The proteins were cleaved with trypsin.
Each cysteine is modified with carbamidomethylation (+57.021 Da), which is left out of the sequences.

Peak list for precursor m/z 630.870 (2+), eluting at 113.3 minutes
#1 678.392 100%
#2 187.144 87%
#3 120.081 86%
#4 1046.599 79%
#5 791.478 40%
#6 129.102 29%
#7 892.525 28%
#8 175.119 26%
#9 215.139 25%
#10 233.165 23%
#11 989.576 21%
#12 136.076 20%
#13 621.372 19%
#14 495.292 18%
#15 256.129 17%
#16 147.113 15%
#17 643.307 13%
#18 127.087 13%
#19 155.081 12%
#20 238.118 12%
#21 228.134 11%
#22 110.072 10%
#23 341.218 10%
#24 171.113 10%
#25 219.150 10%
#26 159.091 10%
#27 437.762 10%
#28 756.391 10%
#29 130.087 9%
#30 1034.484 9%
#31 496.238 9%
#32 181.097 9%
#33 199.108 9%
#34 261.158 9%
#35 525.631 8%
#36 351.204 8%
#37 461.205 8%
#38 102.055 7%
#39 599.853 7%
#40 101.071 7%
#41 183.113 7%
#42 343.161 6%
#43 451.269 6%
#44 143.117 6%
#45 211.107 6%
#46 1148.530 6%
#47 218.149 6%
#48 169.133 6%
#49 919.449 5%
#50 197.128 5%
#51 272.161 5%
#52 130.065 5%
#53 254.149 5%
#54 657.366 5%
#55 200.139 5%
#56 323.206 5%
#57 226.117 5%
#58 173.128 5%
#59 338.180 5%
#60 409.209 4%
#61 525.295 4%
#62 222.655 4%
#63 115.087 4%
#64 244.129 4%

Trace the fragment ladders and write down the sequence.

Precursor (2+) at m/z 630.870: neutral mass 1259.725 Da.

y series, read from the C-terminus, starting from water plus a proton (19.018):
y1 175.119: +156.101 = R
y2 338.180: +163.061 = Y
y3 451.269: +113.089 = L/I
y5 621.372: +170.103 = maybe A + V, or G + L/I; order not shown
y6 678.392: +57.020 = G
y7 791.478: +113.086 = L/I
y8 892.525: +101.047 = T
y9 989.576: +97.051 = P
y10 1046.599: +57.023 = G
How far from the last y ion to MH+? 214.13 = maybe L/I + T; order not shown

The b series is read from the N-terminus and starts from a proton (1.007):
b2 215.139: +214.132 = maybe L/I + T; order not shown
b3 272.161: +57.022 = G

So far the sequence reads [214.132 Da]GPTLG[170.103 Da]LYR, with masses in place of the unread parts. Read L as L or I.

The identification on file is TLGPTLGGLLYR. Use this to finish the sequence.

TL accounts for the 214.132 gap (calc. 214.132).
GL accounts for the 170.103 gap (calc. 170.106).
Peptide mass: 1259.724 Da (calculated).

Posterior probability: 0.99
What each peak is:
mz,ion
127.087,int GP-CO
136.076,immonium Y
143.117,int LG-CO
155.081,int GP
171.113,int LG
175.119,y1
181.097,int PT-H2O
187.144,a2
197.128,b2-H2O
199.108,int PT
215.139,b2
238.118,int GPT-H2O
254.149,b3-H2O
256.129,int GPT
272.161,b3
338.180,y2
341.218,int LGGL
351.204,b4-H2O
437.762,y8-H2O++
451.269,y3
495.292,y9++
621.372,y5
678.392,y6
791.478,y7
892.525,y8
989.576,y9
1046.599,y10
Apparently also in the isolation window: LNDYIFSFDK, charge 2, m/z 631.31; its peaks: y1 147.113, b2 228.134, b3 343.161, y3 409.209, y4 496.238, y5 643.307, y6 756.391, y8 1034.484, y9 1148.530